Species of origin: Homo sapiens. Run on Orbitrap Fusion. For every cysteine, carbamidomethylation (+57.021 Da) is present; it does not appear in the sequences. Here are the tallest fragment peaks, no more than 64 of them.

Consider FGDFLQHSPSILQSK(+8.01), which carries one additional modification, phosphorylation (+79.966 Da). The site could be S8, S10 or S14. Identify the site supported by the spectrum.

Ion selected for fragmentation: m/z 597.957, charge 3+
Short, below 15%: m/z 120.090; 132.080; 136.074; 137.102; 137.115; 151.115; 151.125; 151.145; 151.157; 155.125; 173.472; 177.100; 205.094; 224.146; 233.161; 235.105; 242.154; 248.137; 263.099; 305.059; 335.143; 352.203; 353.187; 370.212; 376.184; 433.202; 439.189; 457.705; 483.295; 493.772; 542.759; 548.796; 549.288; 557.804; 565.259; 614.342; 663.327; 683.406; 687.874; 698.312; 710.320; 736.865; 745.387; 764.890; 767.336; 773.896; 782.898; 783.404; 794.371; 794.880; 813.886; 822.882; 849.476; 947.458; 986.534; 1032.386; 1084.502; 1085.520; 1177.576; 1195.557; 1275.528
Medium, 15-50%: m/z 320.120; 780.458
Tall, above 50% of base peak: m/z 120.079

Ion evidence (y6 at 683.406 and y7 at 780.458) fits S8, not S10. S8 accounts for y2 at 242.154, y4 at 483.295 and y7 at 780.458, which S14 cannot do. It sits on S8: FGDFLQHS(+79.97)PSILQSK(+8.01).

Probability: 99%
Identified fragments: 120.079 is F immonium, 137.115 is y1-H2O, 155.125 is y1, 177.100 is a2, 205.094 is b2, 224.146 is y2-H2O, 235.105 is DF-CO internal, 242.154 is y2, 263.099 is DF internal, 305.059 is HS(+79.97) internal, 320.120 is b3, 352.203 is y3-H2O, 353.187 is y3-NH3, 370.212 is y3, 376.184 is DFL internal, 433.202 is GDFL internal, 457.705 is b8-H3PO4^2+, 483.295 is y4, 493.772 is y9-H3PO4^2+, 542.759 is y9^2+, 557.804 is y10-H3PO4^2+, 614.342 is y11-H3PO4^2+, 663.327 is y11^2+, 683.406 is y6, 687.874 is y12-H3PO4^2+, 736.865 is y12^2+, 745.387 is y13-H3PO4^2+, 767.336 is b13-NH3^2+, 773.896 is y14-H3PO4^2+, 780.458 is y7, 794.371 is y13^2+, 794.880 is y13^2+ isotope, 813.886 is y14-H2O^2+, 822.882 is y14^2+, 849.476 is y8-H3PO4, 947.458 is y8, 986.534 is y9-H3PO4, 1084.502 is y9, 1085.520 is y9 isotope, 1195.557 is y10-NH3